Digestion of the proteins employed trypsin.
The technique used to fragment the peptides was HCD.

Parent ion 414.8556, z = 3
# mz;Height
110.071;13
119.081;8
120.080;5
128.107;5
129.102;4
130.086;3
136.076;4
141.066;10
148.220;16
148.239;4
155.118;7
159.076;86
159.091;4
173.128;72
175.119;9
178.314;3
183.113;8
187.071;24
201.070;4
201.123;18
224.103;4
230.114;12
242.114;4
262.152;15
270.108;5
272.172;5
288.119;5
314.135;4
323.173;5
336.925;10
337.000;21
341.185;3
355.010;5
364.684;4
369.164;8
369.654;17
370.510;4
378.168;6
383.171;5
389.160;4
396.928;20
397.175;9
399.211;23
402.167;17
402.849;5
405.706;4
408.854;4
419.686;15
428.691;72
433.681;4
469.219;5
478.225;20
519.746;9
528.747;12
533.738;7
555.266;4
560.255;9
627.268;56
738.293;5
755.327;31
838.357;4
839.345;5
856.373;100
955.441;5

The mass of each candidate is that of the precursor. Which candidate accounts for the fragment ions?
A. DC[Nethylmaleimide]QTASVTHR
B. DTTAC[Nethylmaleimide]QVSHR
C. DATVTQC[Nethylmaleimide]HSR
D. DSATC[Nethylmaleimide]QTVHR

Answer: C

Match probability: 0.99
Fragment annotation:
856.373 y6
159.076 a2
173.128 int(TV-28)
428.691 y6^2
627.268 y4
755.327 y5
187.071 b2
399.211 y3
478.225 y7^2
201.123 int(TV)
369.654 y5-17^2
419.686 y6-18^2
262.152 y2
110.071 imm H
230.114 int(TQ)
528.747 y8^2
175.119 y1
519.746 y8-18^2
369.164 y5-18^2
183.113 int(TV-18)
378.168 y5^2
738.293 y5-17
469.219 y7-18^2
270.108 b3-18
955.441 y7
839.345 y6-17
288.119 b3
408.854 prec-18^3
314.135 y4^2
838.357 y6-18
555.266 y9-18^2